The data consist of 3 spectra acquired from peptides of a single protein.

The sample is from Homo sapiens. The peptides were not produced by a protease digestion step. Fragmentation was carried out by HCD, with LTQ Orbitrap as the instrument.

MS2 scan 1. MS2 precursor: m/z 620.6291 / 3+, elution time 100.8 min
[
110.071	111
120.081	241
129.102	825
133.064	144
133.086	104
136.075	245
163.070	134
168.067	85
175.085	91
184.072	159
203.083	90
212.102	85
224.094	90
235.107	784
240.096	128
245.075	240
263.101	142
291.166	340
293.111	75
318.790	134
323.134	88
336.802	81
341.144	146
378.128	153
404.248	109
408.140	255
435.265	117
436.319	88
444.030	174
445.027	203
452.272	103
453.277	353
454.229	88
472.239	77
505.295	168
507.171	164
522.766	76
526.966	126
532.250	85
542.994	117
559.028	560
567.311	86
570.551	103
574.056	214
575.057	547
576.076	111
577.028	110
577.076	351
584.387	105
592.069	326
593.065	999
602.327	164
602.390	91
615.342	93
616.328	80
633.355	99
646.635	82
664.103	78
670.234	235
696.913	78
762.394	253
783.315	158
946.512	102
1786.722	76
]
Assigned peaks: 163.070: y2; 291.166: y3; 404.248: y4; 505.295: y5; 633.355: y6; 762.394: y7; 946.512: y9; 263.101: b2; 378.128: b3; 507.171: b4; 670.234: b5; 783.315: b6; 615.342: y6-H2O; 616.328: y6-NH3; 235.107: a2; 408.140: int. DEY; 472.239: int. IEQT; 120.081: imm. F; 136.075: imm. Y
Top candidate: DFDEYIMAIEQTIKSG - 99%

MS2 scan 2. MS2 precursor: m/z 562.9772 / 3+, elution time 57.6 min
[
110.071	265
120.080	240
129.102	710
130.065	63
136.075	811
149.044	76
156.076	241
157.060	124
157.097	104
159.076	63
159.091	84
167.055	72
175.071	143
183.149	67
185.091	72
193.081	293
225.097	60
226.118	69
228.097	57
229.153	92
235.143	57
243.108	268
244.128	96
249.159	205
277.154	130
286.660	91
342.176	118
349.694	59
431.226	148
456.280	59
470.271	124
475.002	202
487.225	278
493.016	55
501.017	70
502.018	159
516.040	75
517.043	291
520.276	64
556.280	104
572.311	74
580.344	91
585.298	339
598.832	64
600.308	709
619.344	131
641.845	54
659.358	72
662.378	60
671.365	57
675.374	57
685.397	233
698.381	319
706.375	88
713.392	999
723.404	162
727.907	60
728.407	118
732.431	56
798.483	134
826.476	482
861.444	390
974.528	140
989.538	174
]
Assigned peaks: 156.076: y1; 243.108: y2; 342.176: y3; 470.271: y4; 585.298: y5; 698.381: y6; 349.694: y6(2+); 861.444: y7; 431.226: y7(2+); 974.528: y8; 487.225: b4; 600.308: b5; 713.392: b6; 826.476: b7; 989.538: b8; 225.097: y2-H2O; 572.311: a5; 685.397: a6; 798.483: a7; 244.128: int. DK; 249.159: int. IY-CO; 277.154: int. IY; 456.280: int. LDKV; 520.276: int. YLDK; 110.071: imm. H; 136.075: imm. Y
Top candidate: DRNTLIIYLDKVSH - 99%

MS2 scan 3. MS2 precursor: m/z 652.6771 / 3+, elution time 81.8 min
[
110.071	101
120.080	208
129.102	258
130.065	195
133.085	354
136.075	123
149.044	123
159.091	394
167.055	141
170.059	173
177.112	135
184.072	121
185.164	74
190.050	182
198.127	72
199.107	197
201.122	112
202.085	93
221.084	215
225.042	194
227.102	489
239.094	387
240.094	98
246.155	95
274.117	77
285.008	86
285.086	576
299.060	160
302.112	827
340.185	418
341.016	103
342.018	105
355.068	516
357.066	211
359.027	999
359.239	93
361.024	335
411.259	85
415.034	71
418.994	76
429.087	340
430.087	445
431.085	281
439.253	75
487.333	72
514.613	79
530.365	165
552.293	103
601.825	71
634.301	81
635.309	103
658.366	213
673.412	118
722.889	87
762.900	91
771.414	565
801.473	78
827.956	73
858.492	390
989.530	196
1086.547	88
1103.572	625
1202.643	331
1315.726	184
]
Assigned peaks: 246.155: y2; 359.239: y3; 487.333: y4; 673.412: y5; 801.473: y6; 858.492: y7; 989.530: y8; 1103.572: y9; 552.293: y9(2+); 1202.643: y10; 601.825: y10(2+); 1315.726: y11; 658.366: y11(2+); 722.889: y12(2+); 771.414: y13(2+); 514.613: y13(3+); 827.956: y14(2+); 302.112: b2; 1086.547: y9-NH3; 762.900: y13-NH3(2+); 274.117: a2; 340.185: int. IPE; 439.253: int. PELV; 159.091: imm. W
Top candidate: WDIPELVNMGQWKIRA - 99%

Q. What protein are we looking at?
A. Complement C3 (C3, P01024).